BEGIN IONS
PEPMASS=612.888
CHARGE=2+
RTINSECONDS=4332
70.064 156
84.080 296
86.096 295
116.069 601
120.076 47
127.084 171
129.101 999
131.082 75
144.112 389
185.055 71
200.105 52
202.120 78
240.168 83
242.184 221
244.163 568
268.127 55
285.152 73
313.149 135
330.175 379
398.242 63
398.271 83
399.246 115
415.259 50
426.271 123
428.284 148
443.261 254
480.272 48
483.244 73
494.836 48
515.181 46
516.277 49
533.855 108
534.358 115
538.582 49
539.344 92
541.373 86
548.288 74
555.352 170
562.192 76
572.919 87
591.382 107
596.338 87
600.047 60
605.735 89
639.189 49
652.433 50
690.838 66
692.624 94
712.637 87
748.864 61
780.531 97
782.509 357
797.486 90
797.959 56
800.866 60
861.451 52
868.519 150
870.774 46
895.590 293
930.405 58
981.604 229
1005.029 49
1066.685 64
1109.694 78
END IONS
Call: (carb)-SAKIGLALALKP, probability 50%; or SAK(carb)IGLALALKP, probability 35%
Source protein: Mitochondrial outer membrane protein porin of 36 kDa (L484_021090, W9R9M3)
Peak annotations for the leading candidate: P immonium = 70.064, K-NH3 immonium = 84.080, L/I immonium = 86.096, y1 = 116.069, KI internal = 242.184, y2 = 244.163, b3-NH3 = 313.149, b3 = 330.175, b8++ = 399.246, y4 = 428.284, b4 = 443.261, y11-NH3++ = 539.344, y5 = 541.373, b11++ = 555.352, b6-NH3 = 596.338, y8 = 782.509, b8 = 797.486, b9 = 868.519, y9 = 895.590, b10 = 981.604, b11 = 1109.694

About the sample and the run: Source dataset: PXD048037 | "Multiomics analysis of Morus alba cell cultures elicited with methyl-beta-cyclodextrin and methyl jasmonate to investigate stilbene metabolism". The specimen is from Morus alba. Conditions of this sample: material: suspension culture cells; extract: total protein, phenol extraction, tryptic digest. The sample was digested using trypsin. Spectra were recorded on 6550 iFunnel Q-TOF LC/MS using CID fragmentation.